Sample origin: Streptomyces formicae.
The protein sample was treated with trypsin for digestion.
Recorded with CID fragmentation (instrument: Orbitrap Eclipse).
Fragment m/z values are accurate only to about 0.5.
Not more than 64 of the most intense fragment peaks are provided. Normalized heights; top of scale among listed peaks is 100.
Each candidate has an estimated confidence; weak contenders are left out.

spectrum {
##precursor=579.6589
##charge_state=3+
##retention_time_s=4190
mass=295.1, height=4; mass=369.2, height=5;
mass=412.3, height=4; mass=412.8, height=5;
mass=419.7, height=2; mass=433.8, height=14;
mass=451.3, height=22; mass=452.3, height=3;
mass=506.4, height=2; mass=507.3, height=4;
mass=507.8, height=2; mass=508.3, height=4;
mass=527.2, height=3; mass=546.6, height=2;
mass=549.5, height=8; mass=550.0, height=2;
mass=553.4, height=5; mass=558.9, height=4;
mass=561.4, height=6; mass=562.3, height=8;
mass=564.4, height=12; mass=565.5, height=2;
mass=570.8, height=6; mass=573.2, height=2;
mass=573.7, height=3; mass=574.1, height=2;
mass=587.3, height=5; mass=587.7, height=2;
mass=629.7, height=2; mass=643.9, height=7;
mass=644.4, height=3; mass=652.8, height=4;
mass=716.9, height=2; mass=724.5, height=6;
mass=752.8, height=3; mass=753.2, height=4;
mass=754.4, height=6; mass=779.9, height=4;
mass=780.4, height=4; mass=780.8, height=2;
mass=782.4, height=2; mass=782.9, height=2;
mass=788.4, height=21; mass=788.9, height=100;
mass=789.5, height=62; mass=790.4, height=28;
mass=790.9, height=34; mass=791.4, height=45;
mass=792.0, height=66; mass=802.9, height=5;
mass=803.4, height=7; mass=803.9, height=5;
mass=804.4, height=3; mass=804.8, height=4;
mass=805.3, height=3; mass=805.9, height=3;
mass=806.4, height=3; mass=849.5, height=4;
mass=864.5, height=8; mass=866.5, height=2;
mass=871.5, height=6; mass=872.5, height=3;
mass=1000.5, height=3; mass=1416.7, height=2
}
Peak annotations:
- b4(2+), 433.8
- y1, 451.3
- y1 iso1, 452.3
- b5(2+), 507.3
- y2, 564.4
- b6(2+), 587.3
- b7(2+), 643.9
- y3, 724.5
- b4, 866.5
- y4, 871.5
- y4 iso1, 872.5
- y5, 1000.5
Top candidate: (tmtpro)-RFEEFC(cam)IK(tmtpro)
Chance of being right: 90%
Other possibilities: none in contention
Mods: a TMTpro tag on the N-terminus, carbamidomethylation on C6 and a TMTpro tag on K8 | Formula: C67[13C]14H127N15[15N]4O20S | Theoretical neutral mass: 1735.9577 Da | Precursor error: -1.6 ppm | Bond coverage: 5 of 7 | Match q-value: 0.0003 | Protein match: Acetoin dehydrogenase E1 component alpha-subunit (KY5_0304, A0A291Q158) | Species: Streptomyces formicae